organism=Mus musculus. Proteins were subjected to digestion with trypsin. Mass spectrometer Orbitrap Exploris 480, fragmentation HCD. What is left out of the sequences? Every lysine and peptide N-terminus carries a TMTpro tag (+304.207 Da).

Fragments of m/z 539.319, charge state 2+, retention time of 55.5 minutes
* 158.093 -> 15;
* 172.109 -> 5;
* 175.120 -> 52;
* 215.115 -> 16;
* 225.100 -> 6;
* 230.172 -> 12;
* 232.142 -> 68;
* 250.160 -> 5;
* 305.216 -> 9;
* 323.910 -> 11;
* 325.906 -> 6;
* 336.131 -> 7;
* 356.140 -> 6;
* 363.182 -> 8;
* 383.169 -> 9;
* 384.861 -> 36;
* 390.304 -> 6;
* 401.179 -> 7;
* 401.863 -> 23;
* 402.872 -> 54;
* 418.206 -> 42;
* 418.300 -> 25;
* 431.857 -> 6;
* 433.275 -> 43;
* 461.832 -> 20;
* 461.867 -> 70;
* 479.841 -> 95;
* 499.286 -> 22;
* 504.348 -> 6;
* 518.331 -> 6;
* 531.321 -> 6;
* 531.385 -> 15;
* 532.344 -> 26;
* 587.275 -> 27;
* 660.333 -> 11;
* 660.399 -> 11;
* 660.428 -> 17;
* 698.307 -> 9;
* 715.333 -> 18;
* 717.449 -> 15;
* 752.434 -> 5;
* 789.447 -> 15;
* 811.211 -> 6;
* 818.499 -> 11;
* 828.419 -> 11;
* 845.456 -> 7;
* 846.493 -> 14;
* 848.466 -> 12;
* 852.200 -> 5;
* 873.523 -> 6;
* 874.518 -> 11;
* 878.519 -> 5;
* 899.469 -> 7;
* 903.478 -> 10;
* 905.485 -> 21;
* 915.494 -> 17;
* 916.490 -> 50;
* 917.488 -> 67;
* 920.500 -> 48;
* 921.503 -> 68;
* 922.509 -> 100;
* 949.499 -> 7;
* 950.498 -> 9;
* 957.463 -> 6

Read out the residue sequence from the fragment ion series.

Since the precursor at m/z 539.319 has charge 2+, its neutral mass is 1076.623 Da.

Reading from the C-terminal end, the y series starts at water plus a proton (19.018):
y1 175.120: +156.102 = R
y2 232.142: +57.022 = G
y? 418.206: +186.064 = perhaps W, or A + D, or E + G (order unknown)
y? 660.333: +242.127 = perhaps E + L/I (order unknown)
Interval from the last y ion to the full peptide (MH+): 417.30 = L/I with the terminal +304.21

The b-ion series, read from the N-terminus, with a start of 1.007 (one proton):
b1 418.300: +417.293 = L/I with the terminal +304.21
b2 531.385: +113.085 = L/I
b3 660.428: +129.043 = E
b4 717.449: +57.021 = G
b5 846.493: +129.044 = E
Going from the last b ion to the whole peptide (MH+ minus water): 213.13 = perhaps G + R, or N + V (order unknown)

The matching sequence is LLEGEGR, which has a calculated mass of 1076.615 Da. These steps cannot tell L from I.

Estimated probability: 0.98
Marked peaks: 175.120 -> y1 | 232.142 -> y2 | 418.206 -> y4 | 660.333 -> y6 | 418.300 -> b1 | 531.385 -> b2 | 660.428 -> b3 | 717.449 -> b4 | 846.493 -> b5 | 158.093 -> y1-NH3 | 215.115 -> y2-NH3 | 401.179 -> y4-NH3 | 390.304 -> a1 | 818.499 -> a5 | 305.216 -> tag ion